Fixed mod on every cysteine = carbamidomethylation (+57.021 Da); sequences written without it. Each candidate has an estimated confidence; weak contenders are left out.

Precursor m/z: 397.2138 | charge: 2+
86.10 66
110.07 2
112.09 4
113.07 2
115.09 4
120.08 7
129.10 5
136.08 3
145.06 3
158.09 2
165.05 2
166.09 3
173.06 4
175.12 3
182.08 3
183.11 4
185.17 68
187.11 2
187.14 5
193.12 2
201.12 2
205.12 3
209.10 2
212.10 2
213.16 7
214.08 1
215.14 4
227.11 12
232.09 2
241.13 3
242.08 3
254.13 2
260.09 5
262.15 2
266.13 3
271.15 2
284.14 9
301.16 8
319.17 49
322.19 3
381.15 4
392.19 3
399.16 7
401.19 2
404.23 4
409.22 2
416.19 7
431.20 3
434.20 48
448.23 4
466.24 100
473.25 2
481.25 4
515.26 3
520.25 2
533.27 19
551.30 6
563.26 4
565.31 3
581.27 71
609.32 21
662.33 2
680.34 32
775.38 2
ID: IVDGSRF 0.90
Monoisotopic mass: 792.4130 Da | Precursor error: +0.1 ppm | Intensity explained: 60% | Bonds covered: 6 of 6 | Neutral mass: 792.413 Da | Peptide ends: one end was not made by the enzyme | Order not fixed by the main ion series: none
Ion assignments: y1 +F (166.09) | y2 +R (322.19) | y3 +S (409.22) | y4 +G (466.24) | y5 +D (581.27) | y6 +V (680.34) | b2 +IV (213.16) | y3-NH3 (392.19) | y4-H2O (448.23) | y5-H2O (563.26) | y6-H2O (662.33) | a2 (185.17) | internal GS (145.06) | internal DG (173.06) | internal DGS-H2O (242.08) | internal DGS (260.09) | internal GSR (301.16) | internal DGSR (416.19) | imm. L/I (86.10) | imm. R-NH3 (112.09) | imm. F (120.08)

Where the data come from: The sample was sourced from Caenorhabditis elegans. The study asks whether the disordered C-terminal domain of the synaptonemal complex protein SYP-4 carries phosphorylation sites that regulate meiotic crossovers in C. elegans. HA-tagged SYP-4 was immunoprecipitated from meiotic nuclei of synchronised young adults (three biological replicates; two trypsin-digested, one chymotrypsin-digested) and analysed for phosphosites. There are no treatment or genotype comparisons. Recorded for this sample: strain: syp-4::ha(ie29); gfp::cosa-1(meIs8); genotype: HA-tagged SYP-4, GFP-tagged COSA-1; material: meiotic nuclei from germline; time: young adult (48 hours after L1); medium: peptone-enriched nematode growth medium with E. coli OP50; treatment: bait: anti-HA antibody (SYP-4::HA); extract: anti-HA immunoprecipitation, in-gel digestion. Digestion: chymotrypsin.